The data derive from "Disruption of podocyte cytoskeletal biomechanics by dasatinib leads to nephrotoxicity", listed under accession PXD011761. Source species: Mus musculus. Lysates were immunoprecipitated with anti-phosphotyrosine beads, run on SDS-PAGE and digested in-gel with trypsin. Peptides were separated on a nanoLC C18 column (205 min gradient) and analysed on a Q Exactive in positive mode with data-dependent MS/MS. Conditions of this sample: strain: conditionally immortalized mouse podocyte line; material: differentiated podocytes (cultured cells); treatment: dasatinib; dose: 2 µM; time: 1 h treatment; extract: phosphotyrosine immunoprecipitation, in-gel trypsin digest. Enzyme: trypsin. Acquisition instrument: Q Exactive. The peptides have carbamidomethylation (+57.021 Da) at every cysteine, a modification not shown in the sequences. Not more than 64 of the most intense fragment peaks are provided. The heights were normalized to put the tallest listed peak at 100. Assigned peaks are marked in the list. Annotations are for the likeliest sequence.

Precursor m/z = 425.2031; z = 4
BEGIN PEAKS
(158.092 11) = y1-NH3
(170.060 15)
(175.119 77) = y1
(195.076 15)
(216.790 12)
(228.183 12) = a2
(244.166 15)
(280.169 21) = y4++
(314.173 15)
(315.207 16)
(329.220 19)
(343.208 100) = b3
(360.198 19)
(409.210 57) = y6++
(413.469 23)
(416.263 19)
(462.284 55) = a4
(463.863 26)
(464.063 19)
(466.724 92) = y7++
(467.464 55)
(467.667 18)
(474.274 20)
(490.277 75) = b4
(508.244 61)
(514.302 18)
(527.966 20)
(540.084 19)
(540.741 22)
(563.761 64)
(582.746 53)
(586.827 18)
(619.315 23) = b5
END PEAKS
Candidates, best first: {"RVSFEM(ox)DEEERVR": "near certain"}
Modified residues: oxidation on M6
Calculated mass: 1696.7839 Da
Matched intensity: 47%
Cleavages seen: 7 of 12
Source protein: MICOS complex subunit Mic25 (Chchd6, Q91VN4)
Location: 11-23
Precursor neutral mass: 1696.783 Da
Order taken from the database: R1-S3, E10-V12